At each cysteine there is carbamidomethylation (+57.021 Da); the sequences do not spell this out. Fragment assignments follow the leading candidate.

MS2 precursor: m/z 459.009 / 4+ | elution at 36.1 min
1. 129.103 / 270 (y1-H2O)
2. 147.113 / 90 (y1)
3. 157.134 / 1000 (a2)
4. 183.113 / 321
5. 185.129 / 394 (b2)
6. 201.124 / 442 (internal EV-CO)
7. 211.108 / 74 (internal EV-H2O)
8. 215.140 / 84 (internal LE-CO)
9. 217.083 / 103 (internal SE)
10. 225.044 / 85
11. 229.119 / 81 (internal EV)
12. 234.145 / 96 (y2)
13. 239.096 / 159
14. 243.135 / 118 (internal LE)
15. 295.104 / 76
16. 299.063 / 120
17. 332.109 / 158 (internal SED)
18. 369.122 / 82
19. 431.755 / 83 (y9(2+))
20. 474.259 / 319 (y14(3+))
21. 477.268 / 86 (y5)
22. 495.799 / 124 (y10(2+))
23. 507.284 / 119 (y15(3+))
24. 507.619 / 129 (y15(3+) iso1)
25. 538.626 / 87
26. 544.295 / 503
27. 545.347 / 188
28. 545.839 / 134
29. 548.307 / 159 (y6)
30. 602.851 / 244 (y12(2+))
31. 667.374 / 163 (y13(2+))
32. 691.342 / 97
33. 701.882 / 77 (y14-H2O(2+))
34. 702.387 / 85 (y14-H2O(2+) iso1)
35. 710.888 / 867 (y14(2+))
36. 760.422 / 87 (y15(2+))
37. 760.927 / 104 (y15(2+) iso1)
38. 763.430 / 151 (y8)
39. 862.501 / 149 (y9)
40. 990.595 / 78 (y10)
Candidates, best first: {"ALEVSEDVKVSKASGVSK": "99%"}
PTMs: none | Explained intensity: 76% | Source protein: Melanoma-associated antigen D2 (MAGED2, Q9UNF1) | Protein positions: 48-65 | Measured neutral mass: 1832.007 Da | Order not shown by the fragments: A1-L2, D7-V8, S11-K12, S14-V16

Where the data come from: Species sampled: Homo sapiens. enzyme=trypsin. Fragmentation type: HCD.